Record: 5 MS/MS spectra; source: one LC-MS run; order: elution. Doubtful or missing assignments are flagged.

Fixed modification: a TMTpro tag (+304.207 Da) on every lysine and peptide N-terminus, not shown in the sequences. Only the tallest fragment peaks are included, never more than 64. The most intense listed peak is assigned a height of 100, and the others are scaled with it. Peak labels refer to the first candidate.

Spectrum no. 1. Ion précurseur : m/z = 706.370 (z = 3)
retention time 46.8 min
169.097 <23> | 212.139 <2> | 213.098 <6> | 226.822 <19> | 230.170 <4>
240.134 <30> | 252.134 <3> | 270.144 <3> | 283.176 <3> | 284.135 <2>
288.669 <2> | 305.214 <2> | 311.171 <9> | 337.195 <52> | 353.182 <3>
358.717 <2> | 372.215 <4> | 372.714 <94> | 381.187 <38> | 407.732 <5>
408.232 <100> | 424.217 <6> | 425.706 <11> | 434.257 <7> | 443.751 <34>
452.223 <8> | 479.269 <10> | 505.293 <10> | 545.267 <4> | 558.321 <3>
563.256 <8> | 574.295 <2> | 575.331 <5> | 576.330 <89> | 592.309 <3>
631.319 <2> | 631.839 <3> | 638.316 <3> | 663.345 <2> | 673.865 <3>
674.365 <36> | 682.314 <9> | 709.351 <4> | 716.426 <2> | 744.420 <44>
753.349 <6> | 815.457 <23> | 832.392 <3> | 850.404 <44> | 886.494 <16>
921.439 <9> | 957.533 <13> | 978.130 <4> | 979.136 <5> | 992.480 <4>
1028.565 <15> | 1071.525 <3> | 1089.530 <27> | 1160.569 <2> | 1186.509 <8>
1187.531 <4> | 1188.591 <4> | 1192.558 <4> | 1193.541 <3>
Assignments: 576.330 b3; 850.404 y9; 744.420 b5; 381.187 y4; 240.134 int(AAP); 1089.530 y12; 169.097 int(AP); 815.457 b6; 886.494 b7; 1028.565 b9; 957.533 b8; 425.706 y9++; 505.293 b2; 921.439 y10; 311.171 int(AAPA); 682.314 y7; 452.223 y5; 563.256 y6-H2O; 434.257 b1; 753.349 y8; 213.098 y2; 992.480 y11; 545.267 y12++; 558.321 b3-H2O; 832.392 y9-H2O; 252.134 int(PAT-H2O); 270.144 int(PAT); 1071.525 y12-H2O; 284.135 y3; 1160.569 y13; 305.214 whole tag; 716.426 a5
Peptide matches: {"EAAPAAAAAPAAPATT[Formyl]APAGH": "medium", "EAAPAAAAAPAAPAT[Formyl]TAPAGH": "very low"}
These differ only in where the modification sits.
Protein match: Uncharacterized protein (Bd2577, Q6MK36); Residues: 53-73; Taxon: Bdellovibrio bacteriovorus; Observed mass: 2116.088 Da

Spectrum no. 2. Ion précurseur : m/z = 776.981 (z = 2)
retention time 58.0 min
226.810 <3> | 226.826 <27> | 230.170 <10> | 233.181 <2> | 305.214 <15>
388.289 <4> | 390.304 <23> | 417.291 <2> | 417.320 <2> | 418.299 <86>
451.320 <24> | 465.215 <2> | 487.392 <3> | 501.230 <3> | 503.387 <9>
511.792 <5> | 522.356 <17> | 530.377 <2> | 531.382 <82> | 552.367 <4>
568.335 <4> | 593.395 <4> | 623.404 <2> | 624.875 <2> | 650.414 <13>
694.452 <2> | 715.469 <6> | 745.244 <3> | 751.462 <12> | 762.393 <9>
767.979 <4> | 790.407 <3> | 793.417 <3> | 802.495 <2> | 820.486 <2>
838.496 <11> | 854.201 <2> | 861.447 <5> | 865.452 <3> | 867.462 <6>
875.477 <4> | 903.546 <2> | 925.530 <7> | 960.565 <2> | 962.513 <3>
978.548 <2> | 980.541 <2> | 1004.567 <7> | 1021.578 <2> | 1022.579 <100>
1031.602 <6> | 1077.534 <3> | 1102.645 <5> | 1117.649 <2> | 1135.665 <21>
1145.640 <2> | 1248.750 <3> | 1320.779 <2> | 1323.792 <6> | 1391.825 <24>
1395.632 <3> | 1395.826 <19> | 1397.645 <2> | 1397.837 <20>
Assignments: 1022.579 y8; 418.299 b1; 531.382 b2; 451.320 y1; 390.304 a1; 1135.665 y9; 522.356 y2; 305.214 whole tag; 650.414 y4; 751.462 y5; 838.496 y6; 503.387 a2; 1004.567 y8-H2O; 925.530 y7; 1031.602 b8; 715.469 b4; 1102.645 b9; 511.792 y8++; 593.395 y3; 568.335 y9++; 767.979 precursor-H2O++; 501.230 int(PSSTGA); 960.565 b7; 903.546 b6; 802.495 b5; 1117.649 y9-H2O; 820.486 y6-H2O
Peptide matches: {"IIPSSTGAAK": "high"}
Mods: only the fixed ones; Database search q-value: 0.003; Observed mass: 1551.947 Da; Residues the ladder does not order: none

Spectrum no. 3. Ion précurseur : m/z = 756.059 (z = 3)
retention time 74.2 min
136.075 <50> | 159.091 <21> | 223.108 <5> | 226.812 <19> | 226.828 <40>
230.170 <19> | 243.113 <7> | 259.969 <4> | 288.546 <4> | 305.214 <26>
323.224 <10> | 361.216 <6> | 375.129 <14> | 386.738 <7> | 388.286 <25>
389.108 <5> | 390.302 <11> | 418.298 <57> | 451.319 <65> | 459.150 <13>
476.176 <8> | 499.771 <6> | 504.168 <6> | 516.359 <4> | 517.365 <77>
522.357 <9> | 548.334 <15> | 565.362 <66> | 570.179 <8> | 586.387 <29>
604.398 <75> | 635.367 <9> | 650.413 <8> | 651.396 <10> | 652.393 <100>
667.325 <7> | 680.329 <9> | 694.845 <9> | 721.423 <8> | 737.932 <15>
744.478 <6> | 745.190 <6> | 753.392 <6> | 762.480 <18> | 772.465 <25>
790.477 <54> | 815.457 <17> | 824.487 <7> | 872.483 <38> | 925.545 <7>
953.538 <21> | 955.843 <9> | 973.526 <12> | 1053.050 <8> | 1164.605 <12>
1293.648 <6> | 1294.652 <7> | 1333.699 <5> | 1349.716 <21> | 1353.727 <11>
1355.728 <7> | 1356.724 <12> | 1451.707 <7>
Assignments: 652.393 y3; 517.365 b2; 604.398 b3; 565.362 y2; 451.319 y1; 418.298 b1; 790.477 b4; 136.075 immonium Y; 872.483 y5; 586.387 b3-H2O; 305.214 whole tag; 772.465 b4-H2O; 159.091 immonium W; 953.538 b5; 762.480 a4; 815.457 y4; 548.334 y2-NH3; 375.129 int(YD[Dehydrated]N); 1164.605 b7; 973.526 y6; 390.302 a1; 635.367 y3-NH3; 1451.707 b10; 1294.652 b8 isotope; 925.545 a5; 504.168 int(YD[Dehydrated]NE); 1293.648 b8
Peptide matches: {"LVSWYD[Dehydrated]NETGYSNK": "fairly high"}
Mods: dehydration on D6; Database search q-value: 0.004; Observed mass: 2265.155 Da; Residues the ladder does not order: D6-N7

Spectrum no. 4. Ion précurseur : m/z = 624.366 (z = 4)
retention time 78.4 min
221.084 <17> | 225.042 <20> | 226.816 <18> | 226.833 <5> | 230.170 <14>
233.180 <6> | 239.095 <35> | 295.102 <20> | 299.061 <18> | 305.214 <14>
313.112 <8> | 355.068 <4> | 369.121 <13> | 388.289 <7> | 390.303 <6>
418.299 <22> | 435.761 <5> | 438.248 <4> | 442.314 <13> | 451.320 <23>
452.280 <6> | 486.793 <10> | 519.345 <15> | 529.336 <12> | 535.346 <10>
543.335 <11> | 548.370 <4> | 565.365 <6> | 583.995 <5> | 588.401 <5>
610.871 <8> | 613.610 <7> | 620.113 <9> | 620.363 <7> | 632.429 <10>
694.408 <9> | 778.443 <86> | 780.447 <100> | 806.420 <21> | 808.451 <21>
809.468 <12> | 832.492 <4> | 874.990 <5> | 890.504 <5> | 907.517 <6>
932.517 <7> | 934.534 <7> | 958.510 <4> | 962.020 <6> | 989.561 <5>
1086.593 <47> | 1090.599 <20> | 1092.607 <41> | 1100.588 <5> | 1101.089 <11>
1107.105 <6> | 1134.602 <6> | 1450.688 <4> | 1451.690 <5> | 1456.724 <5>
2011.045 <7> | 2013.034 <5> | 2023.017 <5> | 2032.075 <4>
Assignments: 451.320 y1; 418.299 b1; 519.345 b2; 305.214 whole tag; 442.314 y2++; 809.468 y10++; 632.429 b3; 535.346 y4++; 694.408 y7-NH3++; 620.113 precursor-NH3++++; 934.534 b6; 620.363 precursor-NH3++++ isotope; 390.303 a1; 874.990 y11++
Peptide matches: {"ITLNMGVGEAIADKK, carrying a sodium ion in place of a proton (+21.982 Da) at an undetermined site": "fairly high"}
Observed mass: 2493.435 Da

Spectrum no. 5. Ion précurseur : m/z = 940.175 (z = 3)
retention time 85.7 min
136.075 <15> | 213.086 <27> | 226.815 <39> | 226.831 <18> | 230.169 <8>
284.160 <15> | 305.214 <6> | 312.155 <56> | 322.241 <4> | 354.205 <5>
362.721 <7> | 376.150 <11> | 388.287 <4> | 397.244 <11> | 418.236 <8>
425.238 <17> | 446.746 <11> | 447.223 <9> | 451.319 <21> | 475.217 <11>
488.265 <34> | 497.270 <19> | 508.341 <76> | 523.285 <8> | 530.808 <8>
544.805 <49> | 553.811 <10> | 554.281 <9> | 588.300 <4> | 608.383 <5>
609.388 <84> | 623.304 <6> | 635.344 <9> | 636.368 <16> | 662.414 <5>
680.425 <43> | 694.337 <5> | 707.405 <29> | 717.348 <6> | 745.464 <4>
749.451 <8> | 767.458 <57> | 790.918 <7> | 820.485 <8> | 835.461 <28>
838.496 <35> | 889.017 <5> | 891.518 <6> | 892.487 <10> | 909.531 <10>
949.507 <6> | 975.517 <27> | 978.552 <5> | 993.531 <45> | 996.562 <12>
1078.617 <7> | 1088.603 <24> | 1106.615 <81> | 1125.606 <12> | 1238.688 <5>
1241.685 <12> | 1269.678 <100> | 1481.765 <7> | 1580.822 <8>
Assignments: 1269.678 b8; 609.388 y3; 1106.615 b7; 508.341 y2; 767.458 y5; 312.155 int(PDV); 993.531 b6; 680.425 y4; 838.496 y6; 707.405 b3; 835.461 b4; 975.517 b6-H2O; 213.086 int(PD); 1088.603 b7-H2O; 451.319 y1; 425.238 int(PDVI); 636.368 b2; 136.075 immonium Y; 1125.606 y9; 1241.685 a8; 996.562 y8; 475.217 int(YPDV); 376.150 int(YPD); 909.531 y7; 892.487 b5; 554.281 int(PDVIE); 749.451 y5-H2O; 523.285 b1; 1580.822 b11; 820.485 y6-H2O; 1481.765 b10; 1078.617 a7; 891.518 y7-H2O; 305.214 whole tag; 662.414 y4-H2O; 1238.688 y10; 978.552 y8-H2O
Peptide matches: {"W[Dioxidation]LAQGTIYPDVIESAASATGK": "fairly high"}
Mods: dioxidation on W1; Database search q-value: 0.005; Observed mass: 2817.503 Da; Residues the ladder does not order: P9-D10

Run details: The proteins had been digested by trypsin. Acquisition instrument: Orbitrap Fusion Lumos.